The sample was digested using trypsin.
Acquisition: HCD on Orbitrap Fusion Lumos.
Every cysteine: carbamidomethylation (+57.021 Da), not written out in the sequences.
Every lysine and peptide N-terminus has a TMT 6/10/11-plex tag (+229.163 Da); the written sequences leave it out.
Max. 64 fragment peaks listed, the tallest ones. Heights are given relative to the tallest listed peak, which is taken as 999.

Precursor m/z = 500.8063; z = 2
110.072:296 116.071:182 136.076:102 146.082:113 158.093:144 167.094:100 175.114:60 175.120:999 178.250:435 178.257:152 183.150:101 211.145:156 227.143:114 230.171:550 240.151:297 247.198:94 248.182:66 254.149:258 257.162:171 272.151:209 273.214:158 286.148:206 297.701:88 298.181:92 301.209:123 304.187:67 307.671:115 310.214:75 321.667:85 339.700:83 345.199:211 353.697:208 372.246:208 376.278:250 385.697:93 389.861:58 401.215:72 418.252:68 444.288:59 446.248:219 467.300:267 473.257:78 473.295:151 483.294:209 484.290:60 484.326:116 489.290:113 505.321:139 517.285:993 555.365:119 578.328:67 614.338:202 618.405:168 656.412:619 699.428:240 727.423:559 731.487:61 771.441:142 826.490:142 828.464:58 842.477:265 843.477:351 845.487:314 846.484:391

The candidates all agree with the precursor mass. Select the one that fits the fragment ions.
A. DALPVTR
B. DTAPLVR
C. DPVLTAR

B
Matches (b and y ions) = 4 for A, 10 for B and 4 for C.

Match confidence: high
Identified fragments: 158.093 is y1-NH3, 175.120 is y1, 230.171 is whole tag, 257.162 is y2-NH3, 310.214 is int(PLV), 345.199 is b1, 418.252 is a2, 446.248 is b2, 467.300 is y4-NH3, 484.326 is y4, 489.290 is a3, 517.285 is b3, 555.365 is y5, 614.338 is b4, 656.412 is y6, 699.428 is a5, 727.423 is b5, 826.490 is b6